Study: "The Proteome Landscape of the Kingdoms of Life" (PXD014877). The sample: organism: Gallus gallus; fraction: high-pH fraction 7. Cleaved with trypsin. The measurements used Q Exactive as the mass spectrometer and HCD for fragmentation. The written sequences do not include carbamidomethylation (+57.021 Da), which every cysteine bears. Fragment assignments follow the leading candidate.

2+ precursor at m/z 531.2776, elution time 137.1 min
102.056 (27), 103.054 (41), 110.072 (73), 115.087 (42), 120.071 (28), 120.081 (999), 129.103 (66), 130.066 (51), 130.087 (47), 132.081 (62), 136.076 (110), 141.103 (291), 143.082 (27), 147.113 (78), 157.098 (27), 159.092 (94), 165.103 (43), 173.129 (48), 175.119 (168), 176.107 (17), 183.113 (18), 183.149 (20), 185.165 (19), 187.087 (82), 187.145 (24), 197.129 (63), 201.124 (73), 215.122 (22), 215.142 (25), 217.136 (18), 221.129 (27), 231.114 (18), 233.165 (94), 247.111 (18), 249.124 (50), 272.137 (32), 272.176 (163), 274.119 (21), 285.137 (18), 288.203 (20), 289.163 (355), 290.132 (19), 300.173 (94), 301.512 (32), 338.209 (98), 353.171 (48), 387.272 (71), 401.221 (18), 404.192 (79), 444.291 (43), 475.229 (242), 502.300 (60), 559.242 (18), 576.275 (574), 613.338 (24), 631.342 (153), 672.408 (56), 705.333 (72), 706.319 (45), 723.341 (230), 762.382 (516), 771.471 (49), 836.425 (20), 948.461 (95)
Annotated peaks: y(1) 175.119, y(2) 288.203, y(3) 387.272, y(4) 502.300, y(5) 631.342, y(6) 762.382, y(7) 948.461, b(2) 300.173, a(2) 272.176, imm. E 102.056, imm. W 159.092
Assignment: LWMEDVIR (prob. 98%)
Modifications: none; Elemental formula: C48H76N12O13S; Calculated monoisotopic mass: 1060.5376 Da; Mass error: +2.9 ppm; Share of listed intensity explained: 24%; Cleavages seen: 7 of 7; Residues whose order the peaks leave open: none